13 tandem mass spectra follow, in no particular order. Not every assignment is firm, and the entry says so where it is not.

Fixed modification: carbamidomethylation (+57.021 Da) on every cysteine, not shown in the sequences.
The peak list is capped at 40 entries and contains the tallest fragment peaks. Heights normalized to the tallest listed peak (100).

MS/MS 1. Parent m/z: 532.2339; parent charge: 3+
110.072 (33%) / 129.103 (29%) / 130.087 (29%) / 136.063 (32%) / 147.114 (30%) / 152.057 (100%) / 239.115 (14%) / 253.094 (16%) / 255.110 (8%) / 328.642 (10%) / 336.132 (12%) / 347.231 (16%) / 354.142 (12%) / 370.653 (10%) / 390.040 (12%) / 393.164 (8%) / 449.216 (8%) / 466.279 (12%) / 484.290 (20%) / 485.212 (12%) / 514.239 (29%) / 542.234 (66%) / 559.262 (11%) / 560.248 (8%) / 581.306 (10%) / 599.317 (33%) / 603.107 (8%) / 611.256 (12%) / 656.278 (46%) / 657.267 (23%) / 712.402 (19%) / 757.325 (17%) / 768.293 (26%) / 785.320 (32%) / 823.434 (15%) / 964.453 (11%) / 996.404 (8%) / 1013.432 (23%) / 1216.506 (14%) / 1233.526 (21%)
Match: DRSGS(ph)GNELDHTVK [70%] or DRS(ph)GSGNELDHTVK [30%]
The site of the modification is ambiguous.
Ion assignments for the first candidate: 147.114 y1, 347.231 y3, 484.290 y4, 599.317 y5, 712.402 y6, 129.103 y1-H2O, 130.087 y1-NH3, 466.279 y4-H2O, 581.306 y5-H2O, 823.434 y7-H2O, 255.110 b2-NH3, 485.212 b5-H3PO4, 542.234 b6-H3PO4, 656.278 b7-H3PO4, 328.642 b7-H3PO4 2+, 785.320 b8-H3PO4, 393.164 b8-H3PO4 2+, 1013.432 b10-H3PO4, 239.115 int(HT), 253.094 int(DH), 336.132 int(DHT-H2O), 354.142 int(DHT), 110.072 imm H

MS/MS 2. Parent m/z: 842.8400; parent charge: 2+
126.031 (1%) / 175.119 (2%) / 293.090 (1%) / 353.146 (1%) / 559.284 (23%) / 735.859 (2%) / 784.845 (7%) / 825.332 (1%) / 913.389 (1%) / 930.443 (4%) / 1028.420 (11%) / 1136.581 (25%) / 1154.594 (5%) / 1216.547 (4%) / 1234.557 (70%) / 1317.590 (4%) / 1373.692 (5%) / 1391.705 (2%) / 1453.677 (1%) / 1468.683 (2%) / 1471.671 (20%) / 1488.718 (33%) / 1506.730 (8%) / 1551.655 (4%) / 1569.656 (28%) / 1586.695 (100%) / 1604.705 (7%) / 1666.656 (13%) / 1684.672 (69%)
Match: DGPT(ph)PPRSGT(ph)PSAER [65%] or DGPT(ph)PPRS(ph)GTPSAER [20%]
The site of the modification is ambiguous.
Protein match: UBR-type domain-containing protein (A0A913YR09)
Residues: 2739-2753
Taxon: Exaiptasia diaphana
Ion assignments for the first candidate: 175.119 y1, 559.284 y5, 1234.557 y11, 1569.656 y14, 1136.581 y11-H3PO4, 1216.547 y11-H2O, 1317.590 y12-H3PO4, 1471.671 y14-H3PO4, 1551.655 y14-H2O, 353.146 b4-H3PO4, 1028.420 b10-H3PO4, 1684.672 precursor

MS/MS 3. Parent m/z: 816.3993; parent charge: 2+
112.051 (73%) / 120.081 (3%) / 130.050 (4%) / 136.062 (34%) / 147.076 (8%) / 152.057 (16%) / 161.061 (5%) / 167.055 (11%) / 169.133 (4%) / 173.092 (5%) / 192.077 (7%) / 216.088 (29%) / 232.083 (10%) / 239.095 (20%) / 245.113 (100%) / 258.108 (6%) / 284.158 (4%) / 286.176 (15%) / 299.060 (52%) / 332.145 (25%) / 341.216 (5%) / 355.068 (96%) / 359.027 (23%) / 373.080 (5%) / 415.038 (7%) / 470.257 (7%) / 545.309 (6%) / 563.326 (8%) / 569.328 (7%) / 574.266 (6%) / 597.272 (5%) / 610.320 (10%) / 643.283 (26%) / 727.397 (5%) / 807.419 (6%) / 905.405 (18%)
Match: VLQEVSAPLS(ph)PVSPE [90%]
Theoretical neutral mass: 1630.7855 Da
Precursor error: -0.9 ppm
Cleavages seen: 6 of 14
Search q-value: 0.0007
Protein match: TANK-binding kinase 1 coiled-coil domain-containing protein (A0A913XNQ8)
Residues: 295-309
Taxon: Exaiptasia diaphana
Ion assignments: 245.113 y2, 332.145 y3, 905.405 y8, 341.216 b3, 470.257 b4, 569.328 b5, 727.397 b7, 130.050 y1-H2O, 807.419 b8-NH3, 284.158 int(PVS), 574.266 int(PLS(ph)PV)

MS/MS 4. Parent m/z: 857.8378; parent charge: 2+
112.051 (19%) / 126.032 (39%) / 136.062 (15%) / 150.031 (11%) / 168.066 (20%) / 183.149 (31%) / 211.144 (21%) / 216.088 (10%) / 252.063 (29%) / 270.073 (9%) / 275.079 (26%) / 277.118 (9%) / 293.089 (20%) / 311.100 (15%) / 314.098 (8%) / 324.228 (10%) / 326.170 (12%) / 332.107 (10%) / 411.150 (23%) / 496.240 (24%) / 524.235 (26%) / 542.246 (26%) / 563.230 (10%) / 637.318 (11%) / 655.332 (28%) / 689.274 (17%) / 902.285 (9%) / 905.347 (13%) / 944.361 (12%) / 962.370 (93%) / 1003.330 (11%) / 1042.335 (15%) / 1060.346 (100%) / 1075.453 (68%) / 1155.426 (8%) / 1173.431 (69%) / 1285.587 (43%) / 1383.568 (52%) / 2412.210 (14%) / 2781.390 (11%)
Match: ESDPILGTDGS(ph)GDDEK [90%]
Theoretical neutral mass: 1713.6618 Da
Precursor error: -0.5 ppm
Cleavages seen: 6 of 15
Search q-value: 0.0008
Ion assignments: 563.230 y5, 902.285 y8, 1003.330 y9, 1060.346 y10, 1173.431 y11, 1383.568 y13, 332.107 b3, 542.246 b5, 655.332 b6, 689.274 y7-H3PO4, 905.347 y9-H3PO4, 962.370 y10-H3PO4, 1042.335 y10-H2O, 1075.453 y11-H3PO4, 1155.426 y11-H2O, 1285.587 y13-H3PO4, 314.098 b3-H2O, 411.150 b4-H2O, 524.235 b5-H2O, 637.318 b6-H2O, 183.149 int(PI-CO), 211.144 int(PI), 324.228 int(PIL), 326.170 int(DPI)

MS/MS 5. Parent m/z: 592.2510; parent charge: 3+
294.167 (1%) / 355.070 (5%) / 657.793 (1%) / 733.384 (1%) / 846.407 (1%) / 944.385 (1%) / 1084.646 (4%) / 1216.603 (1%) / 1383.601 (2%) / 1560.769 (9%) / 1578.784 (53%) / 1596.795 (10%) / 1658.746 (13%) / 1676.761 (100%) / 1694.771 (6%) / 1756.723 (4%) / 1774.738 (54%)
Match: RHS(ph)S(ph)NRGSTGSEIAR [30%] or RHS(ph)SNRGS(ph)TGSEIAR [25%]
The site of the modification is ambiguous.
Ion assignments for the first candidate: 733.384 y7, 657.793 y12 2+, 294.167 b2, 1216.603 y12-H3PO4, 1383.601 y13-H3PO4, 944.385 b8-H3PO4, 1774.738 precursor

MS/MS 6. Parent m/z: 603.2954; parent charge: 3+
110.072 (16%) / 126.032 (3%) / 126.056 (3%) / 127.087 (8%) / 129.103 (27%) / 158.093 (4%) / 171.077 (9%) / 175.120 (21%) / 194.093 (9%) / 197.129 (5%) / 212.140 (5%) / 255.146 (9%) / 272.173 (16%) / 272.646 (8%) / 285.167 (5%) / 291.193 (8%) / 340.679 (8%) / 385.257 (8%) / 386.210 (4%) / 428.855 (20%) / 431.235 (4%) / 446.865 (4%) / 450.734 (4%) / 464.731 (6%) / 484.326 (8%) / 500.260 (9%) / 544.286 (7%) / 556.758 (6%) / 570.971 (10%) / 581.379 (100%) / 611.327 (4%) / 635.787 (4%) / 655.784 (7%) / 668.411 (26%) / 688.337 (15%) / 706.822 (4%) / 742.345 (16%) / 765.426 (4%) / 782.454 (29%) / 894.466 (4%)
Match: RQES(ph)KSTENSPVLPR [70%] or RQESKS(ph)TENSPVLPR [25%]
The site of the modification is ambiguous.
Protein match: Ral guanine nucleotide dissociation stimulator-like 1 (A0A913XMK7)
Residues: 540-554
Taxon: Exaiptasia diaphana
Ion assignments for the first candidate: 175.120 y1, 272.173 y2, 385.257 y3, 484.326 y4, 581.379 y5, 291.193 y5 2+, 668.411 y6, 782.454 y7, 285.167 b2, 158.093 y1-NH3, 255.146 y2-NH3, 765.426 y7-NH3, 894.466 y8-NH3, 611.327 b5-H3PO4, 464.731 b8-H3PO4 2+, 197.129 int(PV)

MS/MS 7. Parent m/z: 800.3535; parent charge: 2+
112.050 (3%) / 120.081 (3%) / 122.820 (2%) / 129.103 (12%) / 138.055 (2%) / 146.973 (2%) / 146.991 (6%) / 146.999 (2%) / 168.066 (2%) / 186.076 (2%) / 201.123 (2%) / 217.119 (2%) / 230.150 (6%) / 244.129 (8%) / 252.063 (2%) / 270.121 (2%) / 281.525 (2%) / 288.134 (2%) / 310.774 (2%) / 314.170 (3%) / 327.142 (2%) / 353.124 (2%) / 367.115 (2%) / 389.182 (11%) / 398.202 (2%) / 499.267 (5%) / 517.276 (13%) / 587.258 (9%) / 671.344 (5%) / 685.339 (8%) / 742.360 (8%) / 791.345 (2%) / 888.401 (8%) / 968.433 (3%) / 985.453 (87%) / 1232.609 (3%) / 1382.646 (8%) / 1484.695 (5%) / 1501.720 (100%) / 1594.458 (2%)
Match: FS(ph)ATKPPGFPYGHN [55%] or FSAT(ph)KPPGFPYGHN [40%]
The site of the modification is ambiguous.
Protein match: Eukaryotic translation initiation factor 4E type 3 (A0A913XLX0)
Residues: 228-241
Taxon: Exaiptasia diaphana
Ion assignments for the first candidate: 270.121 y2, 327.142 y3, 587.258 y5, 791.345 y7, 888.401 y8, 985.453 y9, 968.433 y9-NH3, 288.134 b3-H3PO4, 389.182 b4-H3PO4, 517.276 b5-H3PO4, 1232.609 b12-H3PO4, 685.339 b13-H3PO4 2+, 230.150 int(TK), 120.081 imm F

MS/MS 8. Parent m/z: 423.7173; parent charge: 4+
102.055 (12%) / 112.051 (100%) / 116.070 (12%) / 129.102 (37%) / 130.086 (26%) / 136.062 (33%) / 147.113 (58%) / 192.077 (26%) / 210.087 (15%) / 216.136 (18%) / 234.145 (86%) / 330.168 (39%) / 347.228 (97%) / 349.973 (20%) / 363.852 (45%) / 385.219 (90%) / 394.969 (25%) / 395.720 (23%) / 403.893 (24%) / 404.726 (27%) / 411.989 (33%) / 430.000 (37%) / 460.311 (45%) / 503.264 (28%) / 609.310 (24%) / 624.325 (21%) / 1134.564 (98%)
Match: RIDSHKAS(ph)QELLSK [95%]
Theoretical neutral mass: 1690.8403 Da
Precursor error: -0.2 ppm
Cleavages seen: 7 of 13
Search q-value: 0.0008
Protein match: Spectrin alpha chain (A0A913XIN2)
Residues: 1025-1038
Taxon: Exaiptasia diaphana
Ion assignments: 147.113 y1, 234.145 y2, 347.228 y3, 460.311 y4, 385.219 b3, 609.310 b5, 404.726 b7 2+, 129.102 y1-H2O, 130.086 y1-NH3, 216.136 y2-H2O, 395.720 b7-H2O 2+, 503.264 b9-H3PO4 2+, 1134.564 b10-H3PO4, 624.325 b11-H3PO4 2+, 102.055 imm E

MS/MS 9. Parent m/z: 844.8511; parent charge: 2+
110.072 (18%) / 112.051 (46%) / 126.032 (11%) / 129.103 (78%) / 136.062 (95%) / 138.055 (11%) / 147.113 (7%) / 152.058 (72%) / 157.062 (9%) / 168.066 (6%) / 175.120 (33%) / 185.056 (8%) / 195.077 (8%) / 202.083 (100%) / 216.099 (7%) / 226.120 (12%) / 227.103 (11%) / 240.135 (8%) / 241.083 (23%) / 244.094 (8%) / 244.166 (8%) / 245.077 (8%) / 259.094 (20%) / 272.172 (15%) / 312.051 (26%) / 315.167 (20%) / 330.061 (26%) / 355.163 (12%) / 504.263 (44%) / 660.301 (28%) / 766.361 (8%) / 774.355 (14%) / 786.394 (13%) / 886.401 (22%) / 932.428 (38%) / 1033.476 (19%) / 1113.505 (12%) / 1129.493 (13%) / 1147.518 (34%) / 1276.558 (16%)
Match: SNIENTSASNS(ph)PTMR [70%] or SNIENTSAS(ph)NSPTMR [25%]
The site of the modification is ambiguous.
Protein match: Retinoblastoma-like protein 1 (A0A913WS50)
Residues: 890-904
Taxon: Exaiptasia diaphana
Ion assignments for the first candidate: 175.120 y1, 504.263 y4, 202.083 b2, 315.167 b3, 774.355 y7-H3PO4, 932.428 y9-H3PO4, 1033.476 y10-H3PO4, 1147.518 y11-H3PO4, 1276.558 y12-H3PO4, 185.056 b2-NH3, 886.401 b9-H2O

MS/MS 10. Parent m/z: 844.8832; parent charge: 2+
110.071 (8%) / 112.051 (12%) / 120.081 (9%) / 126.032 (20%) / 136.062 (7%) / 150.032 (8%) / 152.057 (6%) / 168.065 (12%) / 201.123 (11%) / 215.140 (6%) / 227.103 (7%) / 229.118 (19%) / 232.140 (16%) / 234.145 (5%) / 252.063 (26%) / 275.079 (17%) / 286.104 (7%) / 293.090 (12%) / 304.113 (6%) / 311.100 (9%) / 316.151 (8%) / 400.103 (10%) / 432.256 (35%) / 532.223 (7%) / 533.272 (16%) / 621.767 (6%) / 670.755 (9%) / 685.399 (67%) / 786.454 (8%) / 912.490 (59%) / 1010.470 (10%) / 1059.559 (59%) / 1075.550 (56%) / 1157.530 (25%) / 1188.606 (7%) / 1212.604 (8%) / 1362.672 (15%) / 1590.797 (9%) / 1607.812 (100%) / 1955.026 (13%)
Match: VESSEFGS(ph)TPGVTVGR [85%] or VESSEFGST(ph)PGVTVGR [15%]
The site of the modification is ambiguous.
Theoretical neutral mass: 1687.7454 Da
Precursor error: +3.8 ppm
Cleavages seen: 8 of 15
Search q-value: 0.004
Protein match: Ubiquitin-like domain-containing protein (A0A913XP77)
Residues: 15-30
Taxon: Exaiptasia diaphana
Ion assignments for the first candidate: 232.140 y2, 432.256 y4, 685.399 y7, 786.454 y8, 1010.470 y10, 1157.530 y11, 229.118 b2, 316.151 b3, 532.223 b5, 912.490 y10-H3PO4, 1059.559 y11-H3PO4, 1188.606 y12-H3PO4, 1362.672 y14-H3PO4, 201.123 a2, 286.104 int(ESS-H2O), 304.113 int(ESS), 120.081 imm F

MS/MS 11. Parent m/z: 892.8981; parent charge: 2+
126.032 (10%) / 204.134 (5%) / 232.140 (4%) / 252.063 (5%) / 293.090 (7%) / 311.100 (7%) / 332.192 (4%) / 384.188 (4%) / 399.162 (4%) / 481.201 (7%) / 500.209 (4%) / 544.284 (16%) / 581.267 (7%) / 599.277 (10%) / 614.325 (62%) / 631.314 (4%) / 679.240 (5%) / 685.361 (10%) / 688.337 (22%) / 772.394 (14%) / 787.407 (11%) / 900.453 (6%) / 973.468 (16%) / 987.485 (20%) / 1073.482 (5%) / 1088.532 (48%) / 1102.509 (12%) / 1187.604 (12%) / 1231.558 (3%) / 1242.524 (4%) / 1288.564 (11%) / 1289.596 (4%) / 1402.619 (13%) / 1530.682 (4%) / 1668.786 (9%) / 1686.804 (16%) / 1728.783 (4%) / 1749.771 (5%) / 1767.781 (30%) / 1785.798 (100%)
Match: S(ph)ASGNTVTSQSAPGQQGK [65%] or SAS(ph)GNTVTSQSAPGQQGK [30%]
The site of the modification is ambiguous.
Ion assignments for the first candidate: 204.134 y2, 332.192 y3, 614.325 y6, 685.361 y7, 772.394 y8, 900.453 y9, 987.485 y10, 1088.532 y11, 1187.604 y12, 399.162 b5-H3PO4, 500.209 b6-H3PO4, 599.277 b7-H3PO4, 679.240 b7-H2O, 1073.482 b12-H3PO4, 384.188 int(QSAP)

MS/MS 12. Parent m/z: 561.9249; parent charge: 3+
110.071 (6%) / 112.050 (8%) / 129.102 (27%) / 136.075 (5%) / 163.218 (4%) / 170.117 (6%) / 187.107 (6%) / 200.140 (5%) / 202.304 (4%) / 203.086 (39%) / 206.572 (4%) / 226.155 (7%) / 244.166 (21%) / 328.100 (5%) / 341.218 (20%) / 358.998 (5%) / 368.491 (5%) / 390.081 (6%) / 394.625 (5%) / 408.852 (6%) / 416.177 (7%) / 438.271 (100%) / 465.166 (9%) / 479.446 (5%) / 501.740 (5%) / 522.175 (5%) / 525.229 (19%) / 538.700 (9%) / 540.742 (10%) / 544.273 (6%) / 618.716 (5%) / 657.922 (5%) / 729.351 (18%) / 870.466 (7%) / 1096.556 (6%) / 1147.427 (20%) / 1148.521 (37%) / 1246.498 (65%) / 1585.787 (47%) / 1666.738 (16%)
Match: KS(ph)MSYHDFAVPPPK [65%] or KSMS(ph)YHDFAVPPPK [35%]
The site of the modification is ambiguous.
Ion assignments for the first candidate: 244.166 y2, 341.218 y3, 438.271 y4, 870.466 y8, 465.166 b7 2+, 538.700 b8 2+, 1147.427 b9, 1246.498 b10, 129.102 y1-H2O, 226.155 y2-H2O, 729.351 y13-H3PO4 2+, 416.177 b7-H3PO4 2+, 525.229 b9-H3PO4 2+, 1148.521 b10-H3PO4, 110.071 imm H, 136.075 imm Y

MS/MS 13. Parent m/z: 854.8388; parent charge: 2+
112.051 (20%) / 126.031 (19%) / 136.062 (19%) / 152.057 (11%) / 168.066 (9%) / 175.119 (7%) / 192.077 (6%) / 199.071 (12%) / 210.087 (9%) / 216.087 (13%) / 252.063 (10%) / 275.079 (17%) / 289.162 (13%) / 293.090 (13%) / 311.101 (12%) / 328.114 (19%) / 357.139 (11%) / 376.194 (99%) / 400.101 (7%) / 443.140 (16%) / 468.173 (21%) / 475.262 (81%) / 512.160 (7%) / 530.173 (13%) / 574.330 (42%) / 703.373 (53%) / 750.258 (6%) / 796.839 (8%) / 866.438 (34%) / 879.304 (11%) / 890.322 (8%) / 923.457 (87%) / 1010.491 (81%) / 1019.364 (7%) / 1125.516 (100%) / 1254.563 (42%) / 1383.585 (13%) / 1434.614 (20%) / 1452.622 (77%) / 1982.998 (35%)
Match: AS(ph)SEEDSGYEVVSNR [50%] or ASS(ph)EEDSGYEVVSNR [50%]
The site of the modification is ambiguous.
Protein match: PH domain-containing protein (A0A913XBG1)
Residues: 119-133
Taxon: Exaiptasia diaphana
Ion assignments for the first candidate: 175.119 y1, 289.162 y2, 376.194 y3, 475.262 y4, 574.330 y5, 703.373 y6, 866.438 y7, 923.457 y8, 1010.491 y9, 1125.516 y10, 1254.563 y11, 1452.622 y13-H2O, 357.139 b4-H3PO4

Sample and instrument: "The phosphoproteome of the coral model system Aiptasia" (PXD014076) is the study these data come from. Organism of origin: Exaiptasia diaphana. The enzyme used for digestion was trypsin. Fragments with a clear isotope pattern were recalculated as singly charged ions.